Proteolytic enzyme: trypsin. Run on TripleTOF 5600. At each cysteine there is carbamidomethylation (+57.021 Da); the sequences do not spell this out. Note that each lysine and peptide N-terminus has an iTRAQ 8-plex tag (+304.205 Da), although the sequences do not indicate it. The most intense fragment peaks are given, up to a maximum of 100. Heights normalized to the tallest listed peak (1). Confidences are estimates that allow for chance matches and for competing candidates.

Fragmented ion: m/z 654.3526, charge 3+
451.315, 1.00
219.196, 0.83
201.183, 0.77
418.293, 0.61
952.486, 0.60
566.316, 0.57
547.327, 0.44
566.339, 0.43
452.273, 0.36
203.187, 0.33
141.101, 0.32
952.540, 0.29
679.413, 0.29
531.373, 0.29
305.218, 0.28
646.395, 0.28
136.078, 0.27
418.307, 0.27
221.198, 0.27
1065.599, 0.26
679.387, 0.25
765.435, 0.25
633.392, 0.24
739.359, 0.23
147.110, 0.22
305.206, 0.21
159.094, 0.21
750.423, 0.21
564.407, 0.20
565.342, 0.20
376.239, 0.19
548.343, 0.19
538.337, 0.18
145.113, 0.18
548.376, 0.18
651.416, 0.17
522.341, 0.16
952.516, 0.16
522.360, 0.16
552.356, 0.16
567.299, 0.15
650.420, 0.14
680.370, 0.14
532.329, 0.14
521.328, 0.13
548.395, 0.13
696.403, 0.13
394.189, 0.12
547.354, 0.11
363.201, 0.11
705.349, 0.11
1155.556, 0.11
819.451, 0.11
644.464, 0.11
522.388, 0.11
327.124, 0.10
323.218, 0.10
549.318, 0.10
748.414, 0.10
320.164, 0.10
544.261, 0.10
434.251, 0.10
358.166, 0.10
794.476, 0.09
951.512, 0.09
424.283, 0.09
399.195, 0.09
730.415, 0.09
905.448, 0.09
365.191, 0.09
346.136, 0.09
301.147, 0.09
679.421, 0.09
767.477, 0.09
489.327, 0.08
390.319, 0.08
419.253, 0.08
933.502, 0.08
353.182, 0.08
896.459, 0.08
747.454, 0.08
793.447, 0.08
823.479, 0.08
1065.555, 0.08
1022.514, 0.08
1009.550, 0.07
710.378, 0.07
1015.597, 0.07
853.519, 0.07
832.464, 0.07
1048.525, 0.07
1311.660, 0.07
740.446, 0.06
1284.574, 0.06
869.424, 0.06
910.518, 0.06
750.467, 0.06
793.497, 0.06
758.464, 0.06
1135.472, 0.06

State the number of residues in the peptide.
12 residues long.

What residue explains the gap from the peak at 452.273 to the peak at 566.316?
The spacing of 114.043 matches asparagine (N), whose residue mass is 114.043.

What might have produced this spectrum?
FNIASDLMDQAK (confident)

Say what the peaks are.
y1+ (451.315); b2+ (566.316); b1+ (452.273); b3+ (679.413); b7+ (1065.599); y4+ (765.435); y3-NH3+ (633.392); a2+ (538.337); a3+ (651.416); b6+ (952.516); y2+ (522.360); y3+ (650.420); b5-H2O+ (819.451); y4-NH3+ (748.414); a1+ (424.283); y6+ (1009.550); b9+ (1311.660)

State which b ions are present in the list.
b1, b2, b3, b6, b7 and b9.

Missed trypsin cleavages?
The peptide contains none.

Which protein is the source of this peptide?
Uncharacterized protein (Ahy_B03g062802, A0A444ZVR5), residues 594 to 605.